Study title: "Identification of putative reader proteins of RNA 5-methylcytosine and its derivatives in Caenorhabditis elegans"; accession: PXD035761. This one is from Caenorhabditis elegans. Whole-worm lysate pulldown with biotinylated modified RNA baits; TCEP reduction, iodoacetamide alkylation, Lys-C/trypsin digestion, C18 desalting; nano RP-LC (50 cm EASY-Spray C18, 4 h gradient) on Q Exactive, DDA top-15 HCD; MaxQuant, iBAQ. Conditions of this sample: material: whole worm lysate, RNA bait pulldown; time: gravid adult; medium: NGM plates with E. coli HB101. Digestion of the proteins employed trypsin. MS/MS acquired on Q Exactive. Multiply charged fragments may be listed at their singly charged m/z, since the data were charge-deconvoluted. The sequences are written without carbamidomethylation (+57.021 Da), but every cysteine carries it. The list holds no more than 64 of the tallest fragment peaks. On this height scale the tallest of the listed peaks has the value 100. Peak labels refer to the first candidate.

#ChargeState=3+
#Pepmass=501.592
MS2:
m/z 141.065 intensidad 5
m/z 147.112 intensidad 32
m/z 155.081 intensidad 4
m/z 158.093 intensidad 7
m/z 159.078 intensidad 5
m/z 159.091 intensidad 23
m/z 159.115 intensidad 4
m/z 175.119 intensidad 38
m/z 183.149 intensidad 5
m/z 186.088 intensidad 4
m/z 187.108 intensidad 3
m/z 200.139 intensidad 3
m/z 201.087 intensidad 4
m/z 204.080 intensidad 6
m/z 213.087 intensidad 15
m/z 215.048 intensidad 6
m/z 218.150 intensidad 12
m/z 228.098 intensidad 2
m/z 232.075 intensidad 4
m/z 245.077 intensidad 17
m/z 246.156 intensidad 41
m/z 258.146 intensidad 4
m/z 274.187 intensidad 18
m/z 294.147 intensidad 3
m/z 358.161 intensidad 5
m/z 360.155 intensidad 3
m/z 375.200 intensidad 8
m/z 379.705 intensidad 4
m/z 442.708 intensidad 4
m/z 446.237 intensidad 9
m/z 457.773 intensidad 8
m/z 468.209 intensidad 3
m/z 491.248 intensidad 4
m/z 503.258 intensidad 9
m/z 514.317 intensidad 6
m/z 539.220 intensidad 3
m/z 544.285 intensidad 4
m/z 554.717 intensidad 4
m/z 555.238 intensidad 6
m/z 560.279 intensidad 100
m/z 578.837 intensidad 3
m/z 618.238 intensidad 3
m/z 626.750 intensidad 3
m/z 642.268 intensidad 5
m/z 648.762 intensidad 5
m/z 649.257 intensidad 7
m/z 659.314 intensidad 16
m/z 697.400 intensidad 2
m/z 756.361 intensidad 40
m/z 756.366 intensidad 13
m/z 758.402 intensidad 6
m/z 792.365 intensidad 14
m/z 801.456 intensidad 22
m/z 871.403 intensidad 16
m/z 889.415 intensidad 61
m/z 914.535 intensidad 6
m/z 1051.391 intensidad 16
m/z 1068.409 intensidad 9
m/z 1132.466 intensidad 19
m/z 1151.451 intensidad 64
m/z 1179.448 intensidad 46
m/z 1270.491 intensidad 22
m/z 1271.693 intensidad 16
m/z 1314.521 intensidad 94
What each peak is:
m/z 147.11: y1 +K
m/z 218.15: y2 +A
m/z 801.46: y7
m/z 914.54: y8 +L
m/z 457.77: y8²⁺
m/z 514.32: y9²⁺ +L
m/z 578.84: y10²⁺ +E
m/z 1271.69: y11 +D
m/z 232.08: b2 +AC
m/z 200.14: y2-H2O
m/z 204.08: a2
Proposed sequence: ACDELLAQRVEAK
Estimated confidence: 90%
Also possible: none in contention
Modified residues: only the fixed ones
Intensity explained: 12%